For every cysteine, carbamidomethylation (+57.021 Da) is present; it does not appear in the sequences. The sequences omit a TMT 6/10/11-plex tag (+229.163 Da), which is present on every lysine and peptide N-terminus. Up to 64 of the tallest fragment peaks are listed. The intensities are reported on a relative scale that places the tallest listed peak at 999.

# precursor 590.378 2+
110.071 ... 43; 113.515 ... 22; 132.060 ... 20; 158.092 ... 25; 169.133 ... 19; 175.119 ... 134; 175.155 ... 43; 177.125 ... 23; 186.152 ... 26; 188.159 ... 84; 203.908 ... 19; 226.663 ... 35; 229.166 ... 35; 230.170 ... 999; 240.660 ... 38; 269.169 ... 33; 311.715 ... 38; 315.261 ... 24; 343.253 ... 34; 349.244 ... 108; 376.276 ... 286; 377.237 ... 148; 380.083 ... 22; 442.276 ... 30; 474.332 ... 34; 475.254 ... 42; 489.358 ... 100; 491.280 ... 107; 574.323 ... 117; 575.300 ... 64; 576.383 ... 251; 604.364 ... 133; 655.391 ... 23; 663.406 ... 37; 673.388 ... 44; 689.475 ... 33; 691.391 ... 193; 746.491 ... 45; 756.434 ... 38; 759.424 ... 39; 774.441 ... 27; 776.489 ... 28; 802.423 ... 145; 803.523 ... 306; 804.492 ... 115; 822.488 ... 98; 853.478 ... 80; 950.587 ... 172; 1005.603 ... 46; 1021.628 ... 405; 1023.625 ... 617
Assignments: 376.276: y1, 489.358: y2, 576.383: y3, 689.475: y4, 746.491: y5, 803.523: y6, 377.237: b1, 491.280: b3, 604.364: b4, 691.391: b5, 804.492: b6, 673.388: b5-H2O, 349.244: a1, 663.406: a5, 776.489: a6, 230.170: cleaved tag
ID: FGGLSLK
Probability: 0.99
Alternative assignments: -
Chemical formula: C50[13C]8H96N10[15N]2O13
Theoretical neutral mass: 1178.7429 Da
Explained intensity: 52%
Bonds covered: 6 of 6
Protein match: 50S ribosomal protein L31 (rpmE, A0A3T1CHY9)
Species: Qipengyuania flava
Measured neutral mass: 1178.741 Da

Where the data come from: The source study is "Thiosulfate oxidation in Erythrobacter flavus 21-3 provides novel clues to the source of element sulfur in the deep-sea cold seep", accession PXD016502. Sample: Qipengyuania flava. The sample: strain: 21-3; genome: CP032228; material: cells; genotype: wild type; medium: 2216E marine broth in artificial seawater. enzyme=trypsin. The mass spectrometer used was Q Exactive Plus, with HCD as the fragmentation method.